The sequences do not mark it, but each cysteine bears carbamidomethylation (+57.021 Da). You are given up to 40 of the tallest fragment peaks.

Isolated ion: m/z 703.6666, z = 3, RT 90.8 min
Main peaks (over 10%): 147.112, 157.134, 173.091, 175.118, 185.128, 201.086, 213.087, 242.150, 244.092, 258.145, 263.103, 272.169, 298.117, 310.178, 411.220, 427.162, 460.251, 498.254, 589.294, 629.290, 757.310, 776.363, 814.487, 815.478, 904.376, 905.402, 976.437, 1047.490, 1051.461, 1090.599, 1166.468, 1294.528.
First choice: DGERSPDFFDQLIETSPR
Chance of being right: 99%
Theoretical neutral mass: 2107.9811 Da | Mass error: -1.5 ppm | Order taken from the database: D1-D7, F9-D10, T15-S16
Annotation: 175.118 is y1+, 213.087 is int PD, 244.092 is int DQ, 263.103 is int DF, 272.169 is y2+, 460.251 is y4+, 589.294 is y5+, 757.310 is b7+, 904.376 is b8+, 1166.468 is b10+, 1294.528 is b11+
Further peaks fit a co-eluting peptide: LAGMTGTAETEAAEFMSTYK (3+), giving 147.112 is y1+, 185.128 is b2+, 242.150 is b3+, 411.220 is y3+, 498.254 is y4+, 629.290 is y5+, 776.363 is y6+, 905.402 is y7+, 976.437 is y8+

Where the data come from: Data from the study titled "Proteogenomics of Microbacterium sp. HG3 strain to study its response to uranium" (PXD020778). Organism of origin: Microbacterium sp. Experimental condition: strain: HG3. The digest was prepared with trypsin. The data come from Q Exactive HF.